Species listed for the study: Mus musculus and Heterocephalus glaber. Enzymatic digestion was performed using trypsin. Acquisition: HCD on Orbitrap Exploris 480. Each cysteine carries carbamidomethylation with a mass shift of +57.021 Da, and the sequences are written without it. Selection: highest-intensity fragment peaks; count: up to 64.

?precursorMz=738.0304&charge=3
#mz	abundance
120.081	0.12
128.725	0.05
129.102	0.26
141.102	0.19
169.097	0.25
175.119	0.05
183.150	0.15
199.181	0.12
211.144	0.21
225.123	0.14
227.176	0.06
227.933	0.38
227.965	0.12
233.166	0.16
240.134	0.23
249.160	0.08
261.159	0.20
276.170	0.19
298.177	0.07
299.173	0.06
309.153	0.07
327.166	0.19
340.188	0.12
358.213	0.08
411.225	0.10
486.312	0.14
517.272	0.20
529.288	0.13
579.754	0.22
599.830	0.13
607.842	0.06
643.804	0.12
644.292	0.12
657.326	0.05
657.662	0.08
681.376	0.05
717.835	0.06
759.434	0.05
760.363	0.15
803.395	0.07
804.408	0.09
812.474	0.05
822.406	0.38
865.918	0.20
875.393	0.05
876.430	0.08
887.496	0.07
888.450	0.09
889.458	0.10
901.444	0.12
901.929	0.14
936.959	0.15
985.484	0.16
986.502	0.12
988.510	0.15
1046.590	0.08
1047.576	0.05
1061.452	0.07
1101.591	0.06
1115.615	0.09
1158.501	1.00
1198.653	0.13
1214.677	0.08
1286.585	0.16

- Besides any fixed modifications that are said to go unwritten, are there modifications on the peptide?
  Yes, report acetylation on the N-terminus.

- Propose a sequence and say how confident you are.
  1) [+42.0106]-SLPAASPLFKPGEDCAPAWR (0.90)

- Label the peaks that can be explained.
  120.081 [immonium F], 175.119 [y1+], 225.123 [b2-H2O+], 240.134 [internal PAA], 298.177 [internal SPL], 327.166 [internal PAAS], 340.188 [b3+], 358.213 [internal PLF], 411.225 [b4+], 486.312 [internal PLFK], 529.288 [y4+], 579.754 [y10++], 643.804 [y11++], 657.326 [y18+++], 657.662 [y18+++ isotope], 760.363 [y6+], 822.406 [y14++], 865.918 [y15++], 875.393 [y7+], 901.444 [y16++], 936.959 [y17++], 985.484 [y18++], 1061.452 [y9+], 1158.501 [y10+], 1286.585 [y11+]